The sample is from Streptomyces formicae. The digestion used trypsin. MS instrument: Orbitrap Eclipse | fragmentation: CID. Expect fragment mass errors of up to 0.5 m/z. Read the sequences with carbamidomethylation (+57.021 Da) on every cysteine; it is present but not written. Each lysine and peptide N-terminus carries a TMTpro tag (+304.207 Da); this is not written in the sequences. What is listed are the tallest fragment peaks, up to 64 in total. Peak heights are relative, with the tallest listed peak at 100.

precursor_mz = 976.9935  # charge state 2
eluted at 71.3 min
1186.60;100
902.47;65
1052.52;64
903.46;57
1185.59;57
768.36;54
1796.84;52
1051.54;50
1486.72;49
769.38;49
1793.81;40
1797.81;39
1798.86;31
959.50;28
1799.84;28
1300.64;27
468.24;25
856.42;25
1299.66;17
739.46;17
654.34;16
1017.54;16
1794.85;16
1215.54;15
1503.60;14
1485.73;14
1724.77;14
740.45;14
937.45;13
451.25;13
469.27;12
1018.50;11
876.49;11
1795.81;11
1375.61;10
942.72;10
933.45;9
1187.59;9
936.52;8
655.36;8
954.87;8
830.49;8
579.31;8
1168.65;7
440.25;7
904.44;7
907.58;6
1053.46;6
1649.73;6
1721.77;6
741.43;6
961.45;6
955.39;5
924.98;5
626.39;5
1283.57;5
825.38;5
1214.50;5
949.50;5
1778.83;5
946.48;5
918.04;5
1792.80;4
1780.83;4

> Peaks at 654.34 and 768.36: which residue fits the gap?
A residue mass of 114.04, that of asparagine (N), matches the observed gap of 114.02.

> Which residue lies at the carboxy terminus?
Lysine (K).

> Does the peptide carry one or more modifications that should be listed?
Nope.

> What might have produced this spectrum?
1. YWNPADYCQK	0.99

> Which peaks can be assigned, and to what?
{"440.25": "a1", "451.25": "y1", "468.24": "b1", "579.31": "y2", "626.39": "a2", "654.34": "b2", "655.36": "b2+i", "739.46": "y3", "768.36": "b3", "902.47": "y4", "936.52": "b5", "1017.54": "y5", "1018.50": "y5+i", "1051.54": "b6", "1168.65": "y7-NH3", "1185.59": "y7", "1214.50": "b7", "1299.66": "y8", "1485.73": "y9"}

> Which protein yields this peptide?
SD-repeat containing protein B domain-containing protein (KY5_0206c, A0A291Q152), residues 161 to 170.